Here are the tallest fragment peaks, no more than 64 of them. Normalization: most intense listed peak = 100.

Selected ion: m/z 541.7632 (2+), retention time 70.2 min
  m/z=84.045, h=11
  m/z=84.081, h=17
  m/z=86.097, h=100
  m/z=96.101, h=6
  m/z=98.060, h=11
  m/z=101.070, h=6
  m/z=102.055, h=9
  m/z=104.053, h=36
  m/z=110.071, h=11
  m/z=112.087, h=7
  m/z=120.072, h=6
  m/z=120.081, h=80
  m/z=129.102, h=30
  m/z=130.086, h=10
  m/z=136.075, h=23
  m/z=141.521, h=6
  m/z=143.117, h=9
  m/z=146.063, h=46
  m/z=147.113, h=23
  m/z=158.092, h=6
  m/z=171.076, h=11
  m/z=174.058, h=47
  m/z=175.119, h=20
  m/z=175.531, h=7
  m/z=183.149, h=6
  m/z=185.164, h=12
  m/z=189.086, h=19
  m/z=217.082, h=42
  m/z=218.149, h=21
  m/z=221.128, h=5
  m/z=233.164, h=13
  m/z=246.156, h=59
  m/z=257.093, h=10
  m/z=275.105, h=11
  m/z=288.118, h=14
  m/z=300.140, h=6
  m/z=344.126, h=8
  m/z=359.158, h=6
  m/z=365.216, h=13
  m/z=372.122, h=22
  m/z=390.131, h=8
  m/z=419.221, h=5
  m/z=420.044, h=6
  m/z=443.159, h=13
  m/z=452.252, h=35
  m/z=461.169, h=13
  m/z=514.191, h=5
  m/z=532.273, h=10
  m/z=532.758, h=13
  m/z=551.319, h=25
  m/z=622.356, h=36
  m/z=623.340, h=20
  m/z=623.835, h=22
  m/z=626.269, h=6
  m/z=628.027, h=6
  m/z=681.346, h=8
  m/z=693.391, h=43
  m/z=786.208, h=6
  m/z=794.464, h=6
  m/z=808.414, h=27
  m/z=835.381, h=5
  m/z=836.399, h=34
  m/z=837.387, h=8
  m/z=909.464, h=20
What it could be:
1. [+42.0106]-MTDAAVSFAK: 99%
Modified residues: acetylation on the N-terminus
Elemental formula: C47H75N11O16S
Monoisotopic mass: 1081.5114 Da
Precursor error: +0.4 ppm
Cleavages seen: 9 of 9
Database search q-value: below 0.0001
Protein: ADP/ATP translocase 2 (SLC25A5, P05141)
Residues: 1-10
Organism: Homo sapiens
Order not shown by the fragments: none
Fragment assignments: 84.081 Imm-K-NH3, 104.053 Imm-M, 120.081 Imm-F, 129.102 y_1-H2O, 130.086 y_1-NH3, 146.063 a_1, 147.113 y_1, 174.058 b_1, 189.086 int TD-CO, 217.082 int TD, 218.149 y_2, 257.093 b_2-H2O, 275.105 b_2, 288.118 int TDA, 365.216 y_3, 372.122 b_3-H2O, 390.131 b_3, 443.159 b_4-H2O, 452.252 y_4, 461.169 b_4, 514.191 b_5-H2O, 532.758 p-H2O²⁺, 551.319 y_5, 622.356 y_6, 693.391 y_7, 808.414 y_8, 909.464 y_9

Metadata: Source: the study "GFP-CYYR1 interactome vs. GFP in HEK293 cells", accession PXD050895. The biological source of the sample is Homo sapiens. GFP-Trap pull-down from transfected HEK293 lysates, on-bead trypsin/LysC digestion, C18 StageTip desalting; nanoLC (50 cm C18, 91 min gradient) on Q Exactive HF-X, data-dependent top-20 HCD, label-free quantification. Sample details: strain: HEK293; material: cell lysate; extract: GFP-Trap affinity pull-down. Digestion of the proteins employed trypsin. The fragmentation method was HCD, and the measurements were made on Q Exactive HF-X.